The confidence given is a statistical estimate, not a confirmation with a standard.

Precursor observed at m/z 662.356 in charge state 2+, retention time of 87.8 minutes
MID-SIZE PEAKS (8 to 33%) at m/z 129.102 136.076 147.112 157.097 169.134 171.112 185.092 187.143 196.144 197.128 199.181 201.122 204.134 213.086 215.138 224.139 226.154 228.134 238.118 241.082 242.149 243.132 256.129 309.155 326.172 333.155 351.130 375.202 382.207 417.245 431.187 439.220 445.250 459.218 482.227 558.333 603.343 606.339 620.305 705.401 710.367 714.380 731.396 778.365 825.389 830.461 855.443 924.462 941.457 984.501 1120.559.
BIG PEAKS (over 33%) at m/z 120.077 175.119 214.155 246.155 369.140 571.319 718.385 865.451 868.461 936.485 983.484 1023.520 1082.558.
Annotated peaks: 175.119 -> y1 | 445.250 -> y4 | 558.333 -> y5 | 705.401 -> y6 | 868.461 -> y7 | 983.484 -> y8 | 1082.558 -> y9 | 242.149 -> b2 | 936.485 -> b8 | 224.139 -> b2-H2O | 439.220 -> b4-NH3 | 214.155 -> a2 | 417.245 -> int FIGV | 136.076 -> immonium Y
Peptide call: QIVDYFIGVNR (very high, 99%)
Formula: C61H94N16O17 | Monoisotopic mass: 1322.6983 Da | Matched intensity: 32% | Cleavages seen: 8 of 10 | Observed mass: 1322.697 Da | Residues the ladder does not order: Q1-I2, V9-N10
Looks chimeric with: SDPSAFFPLDAR, 2+, precursor 661.82. Ions: 246.155 -> y2 | 571.319 -> y5 | 718.385 -> y6 | 865.451 -> y7 | 1023.520 -> y9

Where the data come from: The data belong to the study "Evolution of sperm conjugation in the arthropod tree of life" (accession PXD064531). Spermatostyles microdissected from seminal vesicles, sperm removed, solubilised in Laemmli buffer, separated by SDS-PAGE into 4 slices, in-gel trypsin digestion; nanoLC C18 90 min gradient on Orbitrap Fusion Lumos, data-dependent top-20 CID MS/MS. The peptides come from proteins digested with trypsin. Which instrument? Orbitrap Fusion Lumos.